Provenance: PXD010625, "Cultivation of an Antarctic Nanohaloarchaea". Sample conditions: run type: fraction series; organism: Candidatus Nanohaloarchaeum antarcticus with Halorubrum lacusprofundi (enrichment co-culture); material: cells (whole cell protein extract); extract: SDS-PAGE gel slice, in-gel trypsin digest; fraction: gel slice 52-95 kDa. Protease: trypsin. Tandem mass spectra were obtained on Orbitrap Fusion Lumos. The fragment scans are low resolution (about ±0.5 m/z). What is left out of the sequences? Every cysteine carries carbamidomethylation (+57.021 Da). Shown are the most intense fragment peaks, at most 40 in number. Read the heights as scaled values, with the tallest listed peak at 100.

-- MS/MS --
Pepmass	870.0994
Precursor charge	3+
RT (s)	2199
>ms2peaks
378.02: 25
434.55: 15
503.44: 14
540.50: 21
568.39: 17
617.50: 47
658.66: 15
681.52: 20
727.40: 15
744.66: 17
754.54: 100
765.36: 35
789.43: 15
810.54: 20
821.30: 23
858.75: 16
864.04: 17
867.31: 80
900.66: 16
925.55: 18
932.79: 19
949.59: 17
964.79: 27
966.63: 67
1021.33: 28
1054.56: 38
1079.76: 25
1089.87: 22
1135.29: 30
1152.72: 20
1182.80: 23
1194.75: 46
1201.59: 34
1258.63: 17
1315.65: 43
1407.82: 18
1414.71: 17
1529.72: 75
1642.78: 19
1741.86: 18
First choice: MIADHLEDEFGGIDIVVHNAGVTR, confident
Precursor mass error: +0.5 ppm
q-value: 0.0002
Annotation:
503.44 y5
617.50 y6
754.54 y7
378.02 y7^2+
1407.82 y14
964.79 y18^2+
1021.33 y19^2+
1089.87 y20^2+
765.36 y21^3+
1182.80 y22^2+
568.39 b5
681.52 b6
810.54 b7
925.55 b8
1054.56 b9
1201.59 b10
1258.63 b11
1315.65 b12
658.66 b12^2+